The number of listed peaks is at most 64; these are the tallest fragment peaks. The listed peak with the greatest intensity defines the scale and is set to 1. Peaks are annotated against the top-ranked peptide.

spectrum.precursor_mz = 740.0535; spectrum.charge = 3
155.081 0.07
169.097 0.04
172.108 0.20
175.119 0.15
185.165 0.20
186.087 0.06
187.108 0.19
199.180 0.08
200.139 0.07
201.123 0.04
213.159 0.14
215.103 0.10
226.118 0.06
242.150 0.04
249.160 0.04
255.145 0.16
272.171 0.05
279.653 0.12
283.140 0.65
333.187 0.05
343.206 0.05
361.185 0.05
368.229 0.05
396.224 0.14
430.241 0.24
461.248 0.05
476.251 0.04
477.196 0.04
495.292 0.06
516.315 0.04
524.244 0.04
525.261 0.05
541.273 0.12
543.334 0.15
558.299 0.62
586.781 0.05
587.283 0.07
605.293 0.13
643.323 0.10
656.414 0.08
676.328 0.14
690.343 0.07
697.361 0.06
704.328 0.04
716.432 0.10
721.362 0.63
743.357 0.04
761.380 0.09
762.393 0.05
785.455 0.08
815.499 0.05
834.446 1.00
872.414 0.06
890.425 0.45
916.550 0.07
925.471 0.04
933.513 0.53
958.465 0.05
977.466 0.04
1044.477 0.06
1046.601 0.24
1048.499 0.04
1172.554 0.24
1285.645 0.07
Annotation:
m/z 155.081: internal-PG
m/z 175.119: y1
m/z 185.165: internal-LV-CO
m/z 186.087: internal-GQ
m/z 187.108: a2
m/z 200.139: internal-AK
m/z 213.159: internal-LV
m/z 215.103: b2
m/z 226.118: internal-PQ
m/z 242.150: internal-QL
m/z 279.653: y5++
m/z 283.140: internal-PGQ
m/z 333.187: y3
m/z 361.185: y6++
m/z 396.224: b4-H2O
m/z 461.248: y4
m/z 476.251: internal-AKEF
m/z 477.196: internal-EFAE
m/z 495.292: internal-PGQLV
m/z 525.261: b5-H2O
m/z 541.273: y5-NH3
m/z 558.299: y5
m/z 586.781: b11++
m/z 587.283: b11++ iso1
m/z 643.323: b12++
m/z 690.343: b6
m/z 704.328: y6-NH3
m/z 721.362: y6
m/z 761.380: b7
m/z 834.446: y7
m/z 872.414: b8-H2O
m/z 890.425: b8
m/z 933.513: y8
m/z 1046.601: y9
m/z 1172.554: b11
m/z 1285.645: b12
Proposed sequence: DVAKEFAEPGQLVIYPQGTR 99%
Modifications: none
Formula: C100H156N26O31
Calculated monoisotopic mass: 2217.1430 Da
Precursor mass error: -1.9 ppm
Backbone bonds with an ion: 12 of 19
Measured neutral mass: 2217.139 Da
Probable second peptide in the scan: ILQGTVTSDANAQTVTVLVER, charge 3, m/z 739.07; its peaks: y4 516.315, y6 716.432, y7 815.499, y8 916.550

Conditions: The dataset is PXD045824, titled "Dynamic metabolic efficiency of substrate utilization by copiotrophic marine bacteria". Organisms in this study: Alteromonas macleodii and Ruegeria pomeroyi DSS-3. Conditions of this sample: strain: DSS-3; material: cells; medium: acetate. Proteins were cut into peptides with trypsin. Measured on Orbitrap Fusion.